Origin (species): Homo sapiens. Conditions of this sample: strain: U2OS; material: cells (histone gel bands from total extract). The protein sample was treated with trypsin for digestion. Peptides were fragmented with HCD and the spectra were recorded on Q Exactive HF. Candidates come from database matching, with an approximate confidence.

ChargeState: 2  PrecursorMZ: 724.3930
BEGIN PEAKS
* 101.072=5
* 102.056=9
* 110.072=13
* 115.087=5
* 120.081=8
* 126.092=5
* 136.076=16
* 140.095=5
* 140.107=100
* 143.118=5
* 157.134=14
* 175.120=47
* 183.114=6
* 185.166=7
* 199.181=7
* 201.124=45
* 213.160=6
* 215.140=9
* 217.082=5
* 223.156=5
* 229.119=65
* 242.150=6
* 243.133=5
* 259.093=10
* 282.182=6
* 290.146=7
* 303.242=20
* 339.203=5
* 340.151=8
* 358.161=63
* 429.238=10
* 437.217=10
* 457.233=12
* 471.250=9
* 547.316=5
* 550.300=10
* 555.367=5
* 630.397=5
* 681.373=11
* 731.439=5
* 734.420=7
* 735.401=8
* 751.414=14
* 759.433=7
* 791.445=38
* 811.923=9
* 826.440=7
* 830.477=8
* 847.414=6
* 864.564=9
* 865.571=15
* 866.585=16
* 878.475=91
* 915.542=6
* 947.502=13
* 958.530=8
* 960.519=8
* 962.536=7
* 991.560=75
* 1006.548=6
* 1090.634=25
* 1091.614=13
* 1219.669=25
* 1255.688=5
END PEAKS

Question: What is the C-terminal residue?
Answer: R, that is, arginine.

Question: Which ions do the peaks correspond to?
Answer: y1 +R at 175.120; y2 +D at 290.146; y3 +F at 437.217; y4 +L at 550.300; y5 +K[+56.0262] at 734.420; y6 +G at 791.445; y7 +S at 878.475; y8 +L at 991.560; y9 +V at 1090.634; y10 +E at 1219.669; b2 +VE at 229.119; b3 +E at 358.161; b4 +V at 457.233; b3-H2O at 340.151; a2 at 201.124; a4 at 429.238; internal VL-CO at 185.166; internal VL at 213.160; internal GK[+56.0262] at 242.150; internal EE at 259.093; internal EEVL at 471.250; Imm-E at 102.056; Imm-F at 120.081

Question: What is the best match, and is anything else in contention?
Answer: {"VEEVLSGK[+56.0262]LFDR": 0.90}